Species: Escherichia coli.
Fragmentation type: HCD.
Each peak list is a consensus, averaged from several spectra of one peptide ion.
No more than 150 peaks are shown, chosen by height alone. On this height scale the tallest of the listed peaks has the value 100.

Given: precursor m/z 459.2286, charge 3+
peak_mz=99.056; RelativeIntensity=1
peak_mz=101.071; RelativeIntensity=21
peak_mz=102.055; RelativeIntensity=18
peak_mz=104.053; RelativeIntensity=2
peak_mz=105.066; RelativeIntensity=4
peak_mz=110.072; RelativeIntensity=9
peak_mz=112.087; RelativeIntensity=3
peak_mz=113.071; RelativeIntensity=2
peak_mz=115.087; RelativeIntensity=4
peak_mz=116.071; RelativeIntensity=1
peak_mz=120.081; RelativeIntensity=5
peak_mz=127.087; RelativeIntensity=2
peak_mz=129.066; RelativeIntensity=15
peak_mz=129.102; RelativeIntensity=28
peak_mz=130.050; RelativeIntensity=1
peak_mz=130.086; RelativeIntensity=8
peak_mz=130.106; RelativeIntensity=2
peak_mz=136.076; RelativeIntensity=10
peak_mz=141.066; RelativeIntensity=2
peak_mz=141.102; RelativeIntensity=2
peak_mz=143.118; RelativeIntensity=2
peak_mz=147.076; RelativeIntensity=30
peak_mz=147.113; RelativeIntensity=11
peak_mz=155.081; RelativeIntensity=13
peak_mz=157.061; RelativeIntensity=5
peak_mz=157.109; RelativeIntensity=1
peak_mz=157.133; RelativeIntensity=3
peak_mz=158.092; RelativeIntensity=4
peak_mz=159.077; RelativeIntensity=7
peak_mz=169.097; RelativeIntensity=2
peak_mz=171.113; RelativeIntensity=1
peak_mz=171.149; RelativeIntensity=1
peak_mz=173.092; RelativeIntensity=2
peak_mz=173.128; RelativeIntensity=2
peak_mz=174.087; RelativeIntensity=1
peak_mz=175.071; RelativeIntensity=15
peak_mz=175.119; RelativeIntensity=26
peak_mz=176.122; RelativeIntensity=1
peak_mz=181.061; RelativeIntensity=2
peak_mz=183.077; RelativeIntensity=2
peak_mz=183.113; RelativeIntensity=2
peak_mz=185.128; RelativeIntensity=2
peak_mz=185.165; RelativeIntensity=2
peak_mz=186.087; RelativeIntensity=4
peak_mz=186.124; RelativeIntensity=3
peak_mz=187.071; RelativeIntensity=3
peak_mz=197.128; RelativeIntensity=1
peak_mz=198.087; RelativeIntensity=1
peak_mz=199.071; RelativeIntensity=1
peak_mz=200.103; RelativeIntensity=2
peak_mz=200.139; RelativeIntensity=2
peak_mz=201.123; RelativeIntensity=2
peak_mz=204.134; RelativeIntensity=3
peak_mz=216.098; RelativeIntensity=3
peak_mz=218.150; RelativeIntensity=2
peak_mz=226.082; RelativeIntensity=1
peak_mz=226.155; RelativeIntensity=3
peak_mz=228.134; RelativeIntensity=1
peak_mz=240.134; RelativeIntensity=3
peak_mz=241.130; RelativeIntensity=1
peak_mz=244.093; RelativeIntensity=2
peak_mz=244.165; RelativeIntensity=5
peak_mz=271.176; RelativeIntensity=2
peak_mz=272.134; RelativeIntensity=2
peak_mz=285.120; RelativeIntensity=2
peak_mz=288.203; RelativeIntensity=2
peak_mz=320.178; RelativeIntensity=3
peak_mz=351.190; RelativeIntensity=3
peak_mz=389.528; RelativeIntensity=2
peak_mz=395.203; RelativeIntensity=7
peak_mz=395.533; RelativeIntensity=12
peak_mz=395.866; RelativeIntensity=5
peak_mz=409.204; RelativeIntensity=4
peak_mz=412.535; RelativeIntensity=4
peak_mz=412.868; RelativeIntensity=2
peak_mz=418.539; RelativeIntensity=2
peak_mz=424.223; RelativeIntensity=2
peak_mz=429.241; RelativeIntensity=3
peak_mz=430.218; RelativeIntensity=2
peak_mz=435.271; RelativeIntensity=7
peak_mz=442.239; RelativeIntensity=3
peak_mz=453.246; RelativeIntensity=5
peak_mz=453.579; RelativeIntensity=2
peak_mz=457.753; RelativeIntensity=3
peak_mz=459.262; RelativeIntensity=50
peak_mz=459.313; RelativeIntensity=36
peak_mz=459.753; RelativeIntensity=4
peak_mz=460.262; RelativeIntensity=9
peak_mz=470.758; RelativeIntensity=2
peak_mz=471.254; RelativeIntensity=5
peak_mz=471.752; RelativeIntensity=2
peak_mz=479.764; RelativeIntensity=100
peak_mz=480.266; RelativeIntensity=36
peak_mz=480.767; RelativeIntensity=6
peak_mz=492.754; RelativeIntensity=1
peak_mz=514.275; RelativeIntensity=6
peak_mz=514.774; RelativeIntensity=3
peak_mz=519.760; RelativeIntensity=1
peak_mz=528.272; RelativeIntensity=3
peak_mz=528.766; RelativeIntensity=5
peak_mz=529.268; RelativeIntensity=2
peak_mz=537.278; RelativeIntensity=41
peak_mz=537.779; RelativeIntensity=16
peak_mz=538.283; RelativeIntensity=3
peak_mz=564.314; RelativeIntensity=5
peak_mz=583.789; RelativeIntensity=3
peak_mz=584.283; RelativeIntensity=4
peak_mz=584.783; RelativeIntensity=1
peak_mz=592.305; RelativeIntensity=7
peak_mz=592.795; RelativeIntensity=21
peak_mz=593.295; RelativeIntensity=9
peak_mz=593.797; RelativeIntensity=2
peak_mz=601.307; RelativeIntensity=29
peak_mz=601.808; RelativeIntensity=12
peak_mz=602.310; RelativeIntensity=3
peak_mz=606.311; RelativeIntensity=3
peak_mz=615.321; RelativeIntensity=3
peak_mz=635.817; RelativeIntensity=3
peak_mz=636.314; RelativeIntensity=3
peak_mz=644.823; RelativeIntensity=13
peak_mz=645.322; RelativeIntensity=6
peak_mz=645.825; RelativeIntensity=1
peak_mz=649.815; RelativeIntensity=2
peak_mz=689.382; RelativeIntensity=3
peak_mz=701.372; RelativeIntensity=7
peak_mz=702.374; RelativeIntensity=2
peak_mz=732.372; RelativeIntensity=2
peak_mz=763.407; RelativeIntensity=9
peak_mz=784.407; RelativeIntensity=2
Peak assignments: 101.07: imm(Q), 102.06: imm(E), 110.07: imm(H), 112.09: imm(R-NH3), 120.08: imm(F), 147.08: a2, 157.06: b2-H2O, 157.11: y1-H2O, 158.09: y1-NH3, 175.07: b2, 175.12: y1, 176.12: y1 iso1, 198.09: int(SQ-H2O), 216.10: int(SQ), 244.09: int(QN[+0.9840]), 271.18: y2-NH3, 285.12: b3-H2O, 288.20: y2, 351.19: y5(2+), 429.24: y6(2+), 430.22: y10(3+), 435.27: y3, 470.76: y7-H2O(2+), 471.25: y7-NH3(2+), 471.75: y7-NH3(2+) iso1, 479.76: y7(2+), 480.27: y7(2+) iso1, 480.77: y7(2+) iso2, 528.27: y8-H2O(2+), 528.77: y8-NH3(2+), 529.27: y8-NH3(2+) iso1, 537.28: y8(2+), 537.78: y8(2+) iso1, 538.28: y8(2+) iso2, 564.31: y4, 592.31: y9-H2O(2+), 592.80: y9-NH3(2+), 593.30: y9-NH3(2+) iso1, 593.80: y9-NH3(2+) iso2, 635.82: y10-H2O(2+), 636.31: y10-NH3(2+), 644.82: y10(2+), 645.32: y10(2+) iso1, 645.83: y10(2+) iso2, 701.37: y5, 702.37: y5 iso1
Candidates:
1. SSQN[+0.9840]TRHEFLR (99%)
Monoisotopic mass: 1374.6640 Da | Cleavages seen: 10 of 10 | Source protein: GTP cyclohydrolase 1 (folE, P0A6T5) | Position in protein: 206-216 | Order not fixed by the main ion series: none